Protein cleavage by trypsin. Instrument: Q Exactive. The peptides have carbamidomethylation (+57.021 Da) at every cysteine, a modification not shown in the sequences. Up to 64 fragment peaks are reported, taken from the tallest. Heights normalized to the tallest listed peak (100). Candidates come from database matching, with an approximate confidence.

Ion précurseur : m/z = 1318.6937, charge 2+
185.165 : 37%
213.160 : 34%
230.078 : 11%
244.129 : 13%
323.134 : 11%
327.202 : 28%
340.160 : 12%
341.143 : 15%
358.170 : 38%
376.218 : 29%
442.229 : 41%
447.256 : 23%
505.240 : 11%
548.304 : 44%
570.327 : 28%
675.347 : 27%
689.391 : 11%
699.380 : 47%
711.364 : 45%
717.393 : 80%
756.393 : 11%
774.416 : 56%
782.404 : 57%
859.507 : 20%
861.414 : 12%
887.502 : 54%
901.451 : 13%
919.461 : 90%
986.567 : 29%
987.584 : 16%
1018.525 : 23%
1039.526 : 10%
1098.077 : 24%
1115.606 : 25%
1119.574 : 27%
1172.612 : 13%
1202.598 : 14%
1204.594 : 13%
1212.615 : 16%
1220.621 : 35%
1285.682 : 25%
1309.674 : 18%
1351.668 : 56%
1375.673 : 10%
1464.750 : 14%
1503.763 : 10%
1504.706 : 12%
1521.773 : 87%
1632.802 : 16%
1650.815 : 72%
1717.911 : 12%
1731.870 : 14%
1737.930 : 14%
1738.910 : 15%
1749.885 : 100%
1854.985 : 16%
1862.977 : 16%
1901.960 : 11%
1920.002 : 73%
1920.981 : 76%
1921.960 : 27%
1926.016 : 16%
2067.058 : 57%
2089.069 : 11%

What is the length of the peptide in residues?
The peptide is 24 residues long.

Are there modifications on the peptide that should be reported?
Modifications to report: none.

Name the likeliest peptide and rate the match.
#1 VINDKFGIVEGLMTTVHAYTATQK	99%

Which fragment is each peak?
y3 at 376.218 | y4 at 447.256 | y5 at 548.304 | y6 at 711.364 | y7 at 782.404 | y8 at 919.461 | y9 at 1018.525 | y10 at 1119.574 | y11 at 1220.621 | y12 at 1351.668 | y13 at 1464.750 | y14 at 1521.773 | y15 at 1650.815 | y16 at 1749.885 | y17 at 1862.977 | y18 at 1920.002 | y19 at 2067.058 | y20^2 at 1098.077 | y22^2 at 1212.615 | b2 at 213.160 | b3 at 327.202 | b4 at 442.229 | b5 at 570.327 | b6 at 717.393 | b7 at 774.416 | b8 at 887.502 | b9 at 986.567 | b10 at 1115.606 | b16 at 1717.911 | b17 at 1854.985 | b18 at 1926.016 | b19 at 2089.069 | y8-H2O at 901.451 | y14-H2O at 1503.763 | y15-H2O at 1632.802 | y16-H2O at 1731.870 | y18-H2O at 1901.960 | b6-H2O at 699.380 | b7-H2O at 756.393 | a2 at 185.165 | a8 at 859.507 | prec-H2O^2 at 1309.674 | int ND at 230.078 | int DK at 244.129 | int NDK at 358.170 | int NDKF at 505.240

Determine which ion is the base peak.
What appears at m/z 1749.885 is y16, namely the last 16 residues (VEGLMTTVHAYTATQK), charge 1+.

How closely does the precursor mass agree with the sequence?
The theoretical m/z is 1318.6913, which gives an error of +1.8 ppm.

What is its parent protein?
Glyceraldehyde-3-phosphate dehydrogenase (DPMN_123012, A0A9D4GTI0), residues 163 to 186.

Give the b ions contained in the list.
b2, b3, b4, b5, b6, b7, b8, b9, b10, b16, b17, b18 and b19.